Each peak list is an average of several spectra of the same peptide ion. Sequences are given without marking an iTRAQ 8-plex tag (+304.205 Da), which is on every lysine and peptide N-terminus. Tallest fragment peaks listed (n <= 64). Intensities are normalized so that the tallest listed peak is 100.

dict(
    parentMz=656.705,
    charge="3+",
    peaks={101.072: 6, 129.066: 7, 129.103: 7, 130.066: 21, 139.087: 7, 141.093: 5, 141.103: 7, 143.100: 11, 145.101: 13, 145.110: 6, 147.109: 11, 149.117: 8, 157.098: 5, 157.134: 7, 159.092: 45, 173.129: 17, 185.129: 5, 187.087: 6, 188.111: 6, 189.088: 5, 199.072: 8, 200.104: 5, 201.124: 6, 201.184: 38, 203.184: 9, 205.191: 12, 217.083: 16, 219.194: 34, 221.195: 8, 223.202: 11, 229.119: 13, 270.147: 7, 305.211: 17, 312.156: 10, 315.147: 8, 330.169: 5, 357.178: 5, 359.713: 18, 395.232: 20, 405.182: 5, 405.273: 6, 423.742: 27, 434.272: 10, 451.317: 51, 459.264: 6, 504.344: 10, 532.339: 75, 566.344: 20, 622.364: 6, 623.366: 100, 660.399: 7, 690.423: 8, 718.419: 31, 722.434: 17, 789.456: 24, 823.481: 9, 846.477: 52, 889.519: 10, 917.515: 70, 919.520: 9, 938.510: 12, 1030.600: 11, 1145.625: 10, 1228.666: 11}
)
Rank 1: QVWAGAIDTVGDK, 99%
Mods: only the fixed ones
Molecular formula: C74[13C]14H142N22[15N]2O26
Theoretical neutral mass: 1967.0937 Da
Intensity explained: 69%
Cleavages seen: 11 of 12
Protein: Probable acrylyl-CoA reductase AcuI (acuI, P26646)
Species: Escherichia coli
Residues the ladder does not order: Q1-V2
Ions assigned: 623.366 = y3 | 532.339 = b2 | 917.515 = b6 | 846.477 = b5 | 451.317 = y1 | 159.092 = immonium W | 718.419 = b3 | 789.456 = b4 | 566.344 = y2 | 173.129 = TV-CO internal | 305.211 = tag ion | 722.434 = y4 | 217.083 = DT internal | 229.119 = ID internal | 938.510 = y6 | 1030.600 = b7 | 1228.666 = b9-H2O | 889.519 = a6 | 312.156 = IDT-H2O internal | 504.344 = a2 | 1145.625 = b8 | 823.481 = y5 | 315.147 = WAG internal | 690.423 = a3 | 199.072 = DT-H2O internal | 129.103 = VG-CO internal | 129.066 = AG internal | 157.134 = AI-CO internal | 201.124 = TV internal | 101.072 = immonium Q | 405.273 = a1 | 189.088 = DT-CO internal | 330.169 = IDT internal | 200.104 = AGA internal | 357.178 = GAID internal | 157.098 = VG internal | 185.129 = AI internal

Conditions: Taxon: Escherichia coli. Ions fragmented via HCD.